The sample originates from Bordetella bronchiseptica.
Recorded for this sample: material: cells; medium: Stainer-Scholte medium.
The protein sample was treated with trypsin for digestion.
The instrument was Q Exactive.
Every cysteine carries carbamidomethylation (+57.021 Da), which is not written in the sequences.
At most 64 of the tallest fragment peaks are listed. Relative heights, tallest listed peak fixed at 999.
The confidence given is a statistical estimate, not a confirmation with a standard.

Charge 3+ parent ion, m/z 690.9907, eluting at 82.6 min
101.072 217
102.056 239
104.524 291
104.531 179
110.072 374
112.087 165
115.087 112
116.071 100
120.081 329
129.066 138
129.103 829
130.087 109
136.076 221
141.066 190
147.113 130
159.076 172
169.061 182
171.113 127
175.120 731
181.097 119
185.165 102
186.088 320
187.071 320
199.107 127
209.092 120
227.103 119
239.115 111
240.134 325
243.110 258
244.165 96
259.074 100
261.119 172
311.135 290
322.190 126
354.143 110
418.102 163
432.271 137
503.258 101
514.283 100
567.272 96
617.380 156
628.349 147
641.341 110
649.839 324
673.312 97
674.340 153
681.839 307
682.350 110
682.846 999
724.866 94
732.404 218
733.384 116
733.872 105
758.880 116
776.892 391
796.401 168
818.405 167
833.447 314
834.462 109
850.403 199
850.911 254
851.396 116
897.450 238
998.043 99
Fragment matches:
  175.120 y(1)
  432.271 y(3)
  682.846 y(12)(2+)
  733.384 y(13)(2+)
  776.892 y(14)(2+)
  850.403 y(15)(2+)
  187.071 b(2)
  674.340 y(12)-17(2+)
  724.866 y(13)-17(2+)
  818.405 y(15)-64(2+)
  169.061 b(2)-18
  354.143 b(4)-18
  159.076 a(2)
  101.072 imm(Q)
  102.056 imm(E)
  112.087 imm(R-17)
  136.076 imm(Y)
  850.911 y(15)(2+) M+1
Best match: ADGQM[Oxidation]STPTGIGNYTETRR
How sure: probable, 90%
Mods: oxidation on M5
Calculated mass: 2069.9436 Da
Mass error: +3.2 ppm
Intensity explained: 36%
Cleavages seen: 7 of 18